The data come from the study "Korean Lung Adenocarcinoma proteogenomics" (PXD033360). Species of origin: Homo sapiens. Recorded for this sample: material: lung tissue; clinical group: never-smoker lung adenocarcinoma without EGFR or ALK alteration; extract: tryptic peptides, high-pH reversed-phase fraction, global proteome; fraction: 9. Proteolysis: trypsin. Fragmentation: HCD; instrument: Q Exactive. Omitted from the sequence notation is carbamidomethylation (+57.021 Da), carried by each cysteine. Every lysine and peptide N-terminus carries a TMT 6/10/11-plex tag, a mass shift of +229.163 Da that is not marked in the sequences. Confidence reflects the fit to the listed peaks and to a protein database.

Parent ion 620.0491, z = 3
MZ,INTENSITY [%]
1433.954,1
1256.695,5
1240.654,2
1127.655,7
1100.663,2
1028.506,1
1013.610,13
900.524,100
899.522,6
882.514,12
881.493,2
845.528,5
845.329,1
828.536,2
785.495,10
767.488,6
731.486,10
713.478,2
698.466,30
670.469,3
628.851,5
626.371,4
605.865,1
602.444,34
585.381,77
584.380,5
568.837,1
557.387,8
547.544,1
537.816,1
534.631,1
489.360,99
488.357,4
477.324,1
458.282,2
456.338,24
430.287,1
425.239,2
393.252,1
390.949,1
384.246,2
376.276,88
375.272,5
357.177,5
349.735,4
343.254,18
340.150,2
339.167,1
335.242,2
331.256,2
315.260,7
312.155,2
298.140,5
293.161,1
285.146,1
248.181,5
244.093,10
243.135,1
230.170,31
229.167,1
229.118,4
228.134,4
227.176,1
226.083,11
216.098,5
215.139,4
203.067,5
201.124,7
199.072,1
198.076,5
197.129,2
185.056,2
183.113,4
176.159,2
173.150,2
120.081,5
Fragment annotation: b6 at 900.524, y2 at 489.360, y1 at 376.276, b3 at 585.381, y3 at 602.444, tag ion at 230.170, b4 at 698.466, b2 at 456.338, b1 at 343.254, b7 at 1013.610, b6-H2O at 882.514, int NE-H2O at 226.083, b5 at 785.495, y4 at 731.486, int NE at 244.093, a3 at 557.387, a1 at 315.260, int IS at 201.124, b8 at 1127.655, b5-H2O at 767.488, int LNE at 357.177, int NE-CO at 216.098, y5 at 845.528, b9 at 1256.695, int SD at 203.067, int DL at 229.118, int LN at 228.134, int LE-CO at 215.139, int IS-H2O at 183.113, a4 at 670.469, y4-H2O at 713.478, int SD-H2O at 185.056, int LE at 243.135, int LL at 227.176, int LNE-H2O at 339.167
Suggested sequence: LLEISDLNELLK
Confidence: confident, 99%
Alternative assignments: none
Molecular formula: C79[13C]8H150N16[15N]2O25 | Theoretical neutral mass: 1857.1229 Da | Precursor error: +1.4 ppm | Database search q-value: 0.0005 | Protein match: Large ribosomal subunit protein bL12m (MRPL12, P52815) | Species: Homo sapiens